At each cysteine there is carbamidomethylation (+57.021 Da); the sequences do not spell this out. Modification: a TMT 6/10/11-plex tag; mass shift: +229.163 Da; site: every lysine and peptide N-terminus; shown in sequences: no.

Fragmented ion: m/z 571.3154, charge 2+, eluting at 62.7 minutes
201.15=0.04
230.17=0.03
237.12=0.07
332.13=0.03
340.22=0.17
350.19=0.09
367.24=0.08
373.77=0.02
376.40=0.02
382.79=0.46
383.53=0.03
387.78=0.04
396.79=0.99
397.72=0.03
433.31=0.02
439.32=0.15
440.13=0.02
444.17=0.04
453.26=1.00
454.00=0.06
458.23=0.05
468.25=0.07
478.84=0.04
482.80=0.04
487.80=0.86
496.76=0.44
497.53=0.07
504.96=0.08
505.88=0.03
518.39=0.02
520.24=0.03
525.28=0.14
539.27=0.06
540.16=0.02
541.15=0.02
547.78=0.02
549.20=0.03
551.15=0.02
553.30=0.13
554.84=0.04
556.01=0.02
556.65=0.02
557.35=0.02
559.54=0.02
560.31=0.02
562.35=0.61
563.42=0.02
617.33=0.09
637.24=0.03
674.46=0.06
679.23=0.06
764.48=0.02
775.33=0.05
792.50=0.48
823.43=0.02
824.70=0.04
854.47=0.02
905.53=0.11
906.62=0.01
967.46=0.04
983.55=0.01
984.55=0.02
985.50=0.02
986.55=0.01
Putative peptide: HTGPGILSM (prob. 50%); alternatively HTGPGLLSM (prob. 50%)
Mass alone cannot separate the I and L versions.
Fragment assignments (first sequence):
y2	237.12
y3	350.19
y5	520.24
y6	617.33
y7	674.46
y8	775.33
b1	367.24
b2	468.25
b3	525.28
b5	679.23
b5(2+)	340.22
b6	792.50
b6(2+)	396.79
b7	905.53
b7(2+)	453.26
b8(2+)	496.76
y3-H2O	332.13
precursor-H2O(2+)	562.35
b7 13C	906.62

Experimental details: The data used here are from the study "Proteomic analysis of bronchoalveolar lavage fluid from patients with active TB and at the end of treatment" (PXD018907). Sample: Homo sapiens. Conditions of this sample: material: bronchoalveolar lavage fluid supernatant; mixed groups: active TB pretreatment and end of treatment in one TMT set; extract: albumin and IgG depleted, C18 StageTip fractionated peptides; fraction: fraction 4. Proteins were cut into peptides with trypsin. MS2 spectra: CID, acquired on Orbitrap Fusion Lumos. Fragments were measured at unit resolution, so match them within 0.5 m/z.